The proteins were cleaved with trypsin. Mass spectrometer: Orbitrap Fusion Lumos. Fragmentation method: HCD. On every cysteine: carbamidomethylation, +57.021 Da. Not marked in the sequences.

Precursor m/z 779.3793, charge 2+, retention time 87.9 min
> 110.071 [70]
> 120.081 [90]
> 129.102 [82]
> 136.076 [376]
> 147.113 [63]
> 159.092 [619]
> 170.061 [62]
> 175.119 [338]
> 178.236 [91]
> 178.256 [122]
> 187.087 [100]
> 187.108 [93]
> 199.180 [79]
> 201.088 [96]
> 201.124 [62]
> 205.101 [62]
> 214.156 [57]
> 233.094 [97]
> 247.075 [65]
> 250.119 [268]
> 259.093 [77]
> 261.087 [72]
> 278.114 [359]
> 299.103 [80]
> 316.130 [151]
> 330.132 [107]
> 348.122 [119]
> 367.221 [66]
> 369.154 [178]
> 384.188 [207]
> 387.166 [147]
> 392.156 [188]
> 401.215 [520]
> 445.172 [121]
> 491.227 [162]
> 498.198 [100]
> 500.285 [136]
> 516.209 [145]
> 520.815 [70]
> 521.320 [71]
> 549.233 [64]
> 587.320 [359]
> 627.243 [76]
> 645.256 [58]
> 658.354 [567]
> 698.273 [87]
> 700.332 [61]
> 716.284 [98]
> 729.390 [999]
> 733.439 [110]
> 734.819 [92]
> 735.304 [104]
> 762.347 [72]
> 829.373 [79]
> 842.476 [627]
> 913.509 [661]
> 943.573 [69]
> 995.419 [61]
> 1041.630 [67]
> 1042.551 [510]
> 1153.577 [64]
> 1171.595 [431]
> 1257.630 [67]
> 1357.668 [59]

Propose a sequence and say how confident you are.
1. EAWEEALAASVPER (0.99)

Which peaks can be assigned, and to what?
imm(W) (159.092), y1 (175.119), internal SV (187.108), b2 (201.088), internal EE (259.093), internal WE (316.130), internal EEA (330.132), b3-H2O (369.154), y3-NH3 (384.188), b3 (387.166), y3 (401.215), internal WEE (445.172), b4-H2O (498.198), y4 (500.285), b4 (516.209), y5 (587.320), b5-H2O (627.243), b5 (645.256), y6 (658.354), b6-H2O (698.273), b6 (716.284), y7 (729.390), b7 (829.373), y8 (842.476), y9 (913.509), y10 (1042.551), y11-H2O (1153.577), y11 (1171.595), y12 (1357.668)

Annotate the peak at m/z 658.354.
mz=658.354; ion=y6; description=the last 6 residues (ASVPER), charge 1+

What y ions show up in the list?
y1, y3, y4, y5, y6, y7, y8, y9, y10, y11 and y12.

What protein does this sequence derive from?
Pyruvate ferredoxin/flavodoxin oxidoreductase (Moth_2276, Q2RG76), residues 164 to 177; the same sequence is also encoded elsewhere (other genes: 1).